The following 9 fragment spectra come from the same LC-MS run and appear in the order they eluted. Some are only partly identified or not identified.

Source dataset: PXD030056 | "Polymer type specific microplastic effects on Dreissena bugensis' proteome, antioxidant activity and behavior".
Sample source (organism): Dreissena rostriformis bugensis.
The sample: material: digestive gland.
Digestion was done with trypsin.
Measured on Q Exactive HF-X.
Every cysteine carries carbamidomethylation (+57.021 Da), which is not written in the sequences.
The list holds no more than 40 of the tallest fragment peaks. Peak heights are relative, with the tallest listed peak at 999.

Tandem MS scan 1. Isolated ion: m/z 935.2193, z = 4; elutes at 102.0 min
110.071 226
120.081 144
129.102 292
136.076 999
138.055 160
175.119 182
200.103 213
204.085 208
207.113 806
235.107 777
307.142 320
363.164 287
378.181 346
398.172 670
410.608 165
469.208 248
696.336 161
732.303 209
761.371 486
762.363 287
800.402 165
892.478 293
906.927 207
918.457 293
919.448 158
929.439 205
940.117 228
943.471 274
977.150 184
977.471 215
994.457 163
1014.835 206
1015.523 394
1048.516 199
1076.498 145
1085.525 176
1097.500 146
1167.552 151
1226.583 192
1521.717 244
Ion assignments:
| m/z | ion |
|---|---|
| 307.142 | y2 |
| 378.181 | y3 |
| 800.402 | y7 |
| 1097.500 | y9 |
| 1521.717 | y13 |
| 761.371 | y13++ |
| 906.927 | y16++ |
| 1226.583 | y22++ |
| 977.150 | y26+++ |
| 1014.835 | y27+++ |
| 235.107 | b2 |
| 398.172 | b3 |
| 469.208 | b4 |
| 696.336 | b6 |
| 129.102 | y1-H2O |
| 919.448 | y8-H2O |
| 1076.498 | y19-NH3++ |
| 207.113 | a2 |
| 200.103 | int AQ |
| 363.164 | int YAQ |
| 110.071 | imm. H |
| 120.081 | imm. F |
| 136.076 | imm. Y |
Putative IDs:
1. SFYAQVIILNHPGEIKN[+0.9840]GYAPVLDCHTAHIACK [0.80]

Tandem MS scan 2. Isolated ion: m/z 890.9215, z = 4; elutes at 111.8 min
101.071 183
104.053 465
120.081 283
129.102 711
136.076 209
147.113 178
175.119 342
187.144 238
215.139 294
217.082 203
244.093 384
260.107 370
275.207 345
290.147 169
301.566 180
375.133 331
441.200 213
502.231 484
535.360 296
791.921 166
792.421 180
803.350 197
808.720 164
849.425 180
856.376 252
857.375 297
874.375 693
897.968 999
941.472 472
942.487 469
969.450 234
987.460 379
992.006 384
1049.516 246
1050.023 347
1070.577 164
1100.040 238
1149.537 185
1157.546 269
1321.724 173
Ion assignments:
| m/z | ion |
|---|---|
| 147.113 | y1 |
| 275.207 | y2 |
| 535.360 | y4 |
| 942.487 | y7 |
| 1070.577 | y8 |
| 791.921 | y13++ |
| 849.425 | y14++ |
| 897.968 | y15++ |
| 941.472 | y16++ |
| 992.006 | y17++ |
| 1049.516 | y18++ |
| 1100.040 | y19++ |
| 1157.546 | y20++ |
| 1149.537 | y30+++ |
| 215.139 | b2 |
| 803.350 | b7 |
| 874.375 | b8 |
| 987.460 | b9 |
| 129.102 | y1-H2O |
| 441.200 | b4-NH3 |
| 856.376 | b8-H2O |
| 969.450 | b9-H2O |
| 187.144 | a2 |
| 217.082 | int TD |
| 244.093 | int DQ |
| 260.107 | int MQ |
| 375.133 | int MQD |
| 101.071 | imm. Q |
| 104.053 | imm. M |
| 120.081 | imm. F |
| 136.076 | imm. Y |
| 792.421 | y13++ M+1 |
| 857.375 | b8-H2O M+1 |
| 1050.023 | y18++ M+1 |
Putative IDs:
1. LTDQETDAIMQDTDTSPDLDGNLKYEDFIKK at M+1 [0.98]
Molecular formula: C152H239N37O59S
Theoretical neutral mass: 3558.6560 Da
Source protein: Sulfhydryl light chain (DPMN_139298, A0A9D4G8A8)

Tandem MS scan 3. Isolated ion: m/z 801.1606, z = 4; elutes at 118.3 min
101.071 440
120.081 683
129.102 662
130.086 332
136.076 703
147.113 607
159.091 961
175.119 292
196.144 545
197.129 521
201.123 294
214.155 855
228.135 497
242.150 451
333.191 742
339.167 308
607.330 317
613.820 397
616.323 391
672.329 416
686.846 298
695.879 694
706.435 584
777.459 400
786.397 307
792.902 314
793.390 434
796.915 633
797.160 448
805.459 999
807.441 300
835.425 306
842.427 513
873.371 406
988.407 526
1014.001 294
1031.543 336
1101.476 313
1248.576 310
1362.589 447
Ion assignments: -
Putative IDs: not identified

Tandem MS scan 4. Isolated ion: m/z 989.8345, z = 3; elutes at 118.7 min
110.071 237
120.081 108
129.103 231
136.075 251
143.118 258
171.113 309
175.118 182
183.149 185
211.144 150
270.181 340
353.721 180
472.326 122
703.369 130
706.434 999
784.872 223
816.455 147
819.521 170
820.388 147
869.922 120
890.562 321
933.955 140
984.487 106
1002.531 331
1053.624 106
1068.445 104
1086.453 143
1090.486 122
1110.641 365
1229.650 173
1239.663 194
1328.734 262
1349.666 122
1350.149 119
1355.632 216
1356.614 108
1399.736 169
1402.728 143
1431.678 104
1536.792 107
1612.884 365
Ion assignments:
| m/z | ion |
|---|---|
| 175.118 | y1 |
| 472.326 | y4 |
| 706.434 | y6 |
| 353.721 | y6++ |
| 819.521 | y7 |
| 890.562 | y8 |
| 1053.624 | y9 |
| 1110.641 | y10 |
| 1612.884 | y14 |
| 1349.666 | y25++ |
| 171.113 | b2 |
| 270.181 | b3 |
| 1355.632 | b14 |
| 143.118 | a2 |
| 183.149 | int PI-CO |
| 211.144 | int PI |
| 110.071 | imm. H |
| 136.075 | imm. Y |
Putative IDs:
1. GIVMDSGDGVSHTVPIYEGYALPHAILR [0.90]
Molecular formula: C133H207N35O40S
Theoretical neutral mass: 2966.4960 Da
Specificity: one end was not made by the enzyme

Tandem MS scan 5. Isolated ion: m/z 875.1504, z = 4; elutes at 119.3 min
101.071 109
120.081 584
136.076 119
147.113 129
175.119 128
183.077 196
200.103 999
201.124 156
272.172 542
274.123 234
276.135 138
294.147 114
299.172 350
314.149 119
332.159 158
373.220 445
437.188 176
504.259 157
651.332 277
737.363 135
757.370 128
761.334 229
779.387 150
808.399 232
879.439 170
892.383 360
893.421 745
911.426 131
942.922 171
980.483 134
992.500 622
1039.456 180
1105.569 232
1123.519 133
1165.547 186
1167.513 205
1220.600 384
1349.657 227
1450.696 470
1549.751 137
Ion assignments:
| m/z | ion |
|---|---|
| 147.113 | y1 |
| 294.147 | y2 |
| 942.922 | y17++ |
| 761.334 | b6 |
| 892.383 | b7 |
| 1039.456 | b8 |
| 1167.513 | b9 |
| 276.135 | y2-H2O |
| 1549.751 | y14-H2O |
| 314.149 | int PSF-H2O |
| 332.159 | int PSF |
| 101.071 | imm. Q |
| 120.081 | imm. F |
| 136.076 | imm. Y |
Putative IDs:
1. FRCPEAMFQPSFLGMESAGIHETTYNSIM[+15.9949]K at M+2 [0.55]

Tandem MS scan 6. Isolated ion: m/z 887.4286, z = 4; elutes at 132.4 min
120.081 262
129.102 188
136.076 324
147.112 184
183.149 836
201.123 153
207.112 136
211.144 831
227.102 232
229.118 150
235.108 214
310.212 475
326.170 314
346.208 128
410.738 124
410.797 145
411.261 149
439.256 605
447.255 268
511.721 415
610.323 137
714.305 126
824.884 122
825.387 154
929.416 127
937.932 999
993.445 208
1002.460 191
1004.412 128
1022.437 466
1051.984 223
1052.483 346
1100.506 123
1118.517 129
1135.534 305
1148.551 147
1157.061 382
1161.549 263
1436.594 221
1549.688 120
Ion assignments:
| m/z | ion |
|---|---|
| 147.112 | y1 |
| 346.208 | y3 |
| 447.255 | y4 |
| 1161.549 | y10 |
| 1436.594 | y12 |
| 1549.688 | y13 |
| 824.884 | y14++ |
| 937.932 | y16++ |
| 1002.460 | y17++ |
| 1051.984 | y18++ |
| 1157.061 | y20++ |
| 235.108 | b2 |
| 1022.437 | b9 |
| 1135.534 | b10 |
| 129.102 | y1-H2O |
| 929.416 | y16-NH3++ |
| 993.445 | y17-H2O++ |
| 1148.551 | y20-NH3++ |
| 1004.412 | b9-H2O |
| 207.112 | a2 |
| 183.149 | int PI-CO |
| 201.123 | int SI |
| 211.144 | int PI |
| 227.102 | int EP |
| 229.118 | int VE |
| 310.212 | int LVP |
| 326.170 | int VEP |
| 439.256 | int PIVE |
| 120.081 | imm. F |
| 136.076 | imm. Y |
| 825.387 | y14++ M+1 |
| 1052.483 | y18++ M+1 |
Putative IDs:
1. YASICQQNGLVPIVEPEVLCDGEH[+15.9949]DLFTAQK [0.30]

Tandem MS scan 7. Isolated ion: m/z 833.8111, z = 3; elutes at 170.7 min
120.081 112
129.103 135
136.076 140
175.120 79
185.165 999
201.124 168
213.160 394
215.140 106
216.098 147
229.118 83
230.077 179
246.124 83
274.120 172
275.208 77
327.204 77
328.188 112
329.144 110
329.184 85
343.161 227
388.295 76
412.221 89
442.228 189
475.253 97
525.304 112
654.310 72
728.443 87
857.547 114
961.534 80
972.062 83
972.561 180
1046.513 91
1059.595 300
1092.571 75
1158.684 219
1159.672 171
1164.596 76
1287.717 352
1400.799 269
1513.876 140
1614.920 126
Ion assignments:
| m/z | ion |
|---|---|
| 275.208 | y2 |
| 388.295 | y3 |
| 857.547 | y7 |
| 972.561 | y8 |
| 1059.595 | y9 |
| 1158.684 | y10 |
| 1287.717 | y11 |
| 1400.799 | y12 |
| 1513.876 | y13 |
| 1614.920 | y14 |
| 972.062 | y17++ |
| 213.160 | b2 |
| 327.204 | b3 |
| 442.228 | b4 |
| 129.103 | y1-H2O |
| 185.165 | a2 |
| 201.124 | int IS |
| 215.140 | int LT |
| 216.098 | int SQ |
| 229.118 | int DI |
| 230.077 | int ND |
| 329.144 | int VND |
| 329.184 | int ISQ |
| 343.161 | int NDI |
Putative IDs:
1. IVNDISQLTLLEVSDLNELLKK at M+2 [0.99]
Molecular formula: C111H193N27O37
Theoretical neutral mass: 2496.4051 Da
Source protein: 39S ribosomal protein L12, mitochondrial (DPMN_026359, A0A9D4LTA4)

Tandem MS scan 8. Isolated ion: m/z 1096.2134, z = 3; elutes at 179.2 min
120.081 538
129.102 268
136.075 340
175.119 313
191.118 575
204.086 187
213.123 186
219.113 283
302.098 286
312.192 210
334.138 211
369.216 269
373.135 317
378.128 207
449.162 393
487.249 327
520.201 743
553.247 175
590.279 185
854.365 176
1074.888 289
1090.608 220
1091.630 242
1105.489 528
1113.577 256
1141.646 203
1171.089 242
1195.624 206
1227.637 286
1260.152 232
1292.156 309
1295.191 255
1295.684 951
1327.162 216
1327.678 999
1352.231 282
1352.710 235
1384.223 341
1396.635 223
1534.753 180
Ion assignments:
| m/z | ion |
|---|---|
| 175.119 | y1 |
| 1091.630 | y9 |
| 1113.577 | y18++ |
| 1171.089 | y19++ |
| 1227.637 | y20++ |
| 1292.156 | y21++ |
| 1327.678 | y22++ |
| 1384.223 | y23++ |
| 1534.753 | y26++ |
| 219.113 | b2 |
| 334.138 | b3 |
| 449.162 | b4 |
| 520.201 | b5 |
| 1260.152 | y21-CH4SO++ |
| 191.118 | a2 |
| 302.098 | int DDA |
| 378.128 | int FDD |
| 120.081 | imm. F |
| 136.075 | imm. Y |
Putative IDs:
1. AFDDAIAELDNLREDTYKDSTLIM[+15.9949]Q[+0.9840]LLR [0.35]

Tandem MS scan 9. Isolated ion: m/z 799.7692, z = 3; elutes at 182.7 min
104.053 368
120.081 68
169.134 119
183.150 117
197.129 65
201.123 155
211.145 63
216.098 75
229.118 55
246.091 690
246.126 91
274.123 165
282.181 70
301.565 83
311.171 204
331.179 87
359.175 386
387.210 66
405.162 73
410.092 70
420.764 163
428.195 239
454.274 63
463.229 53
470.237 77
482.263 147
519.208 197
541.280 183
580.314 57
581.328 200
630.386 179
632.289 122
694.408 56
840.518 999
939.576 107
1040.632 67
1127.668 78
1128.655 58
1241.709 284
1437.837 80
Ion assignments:
| m/z | ion |
|---|---|
| 630.386 | y6 |
| 840.518 | y8 |
| 420.764 | y8++ |
| 939.576 | y9 |
| 1040.632 | y10 |
| 1127.668 | y11 |
| 1241.709 | y12 |
| 1437.837 | y14 |
| 246.091 | b2 |
| 359.175 | b3 |
| 519.208 | b4 |
| 632.289 | b5 |
| 331.179 | a3 |
| 169.134 | int PV-CO |
| 183.150 | int PI-CO |
| 197.129 | int PV |
| 201.123 | int TV |
| 211.145 | int PI |
| 216.098 | int TN |
| 229.118 | int EV |
| 246.126 | int IC-CO |
| 274.123 | int IC |
| 282.181 | int PIA |
| 311.171 | int NPV |
| 387.210 | int ICI |
| 405.162 | int MIC |
| 482.263 | int PIAAE |
| 581.328 | int PIAAEV |
| 104.053 | imm. M |
Putative IDs:
1. [+43.0058]-AMICIITNPVNSTVPIAAEVLK [0.90]
Molecular formula: C105H181N27O32S2
Theoretical neutral mass: 2396.2807 Da
Source protein: Malate dehydrogenase (DPMN_015917, A0A9D4S426)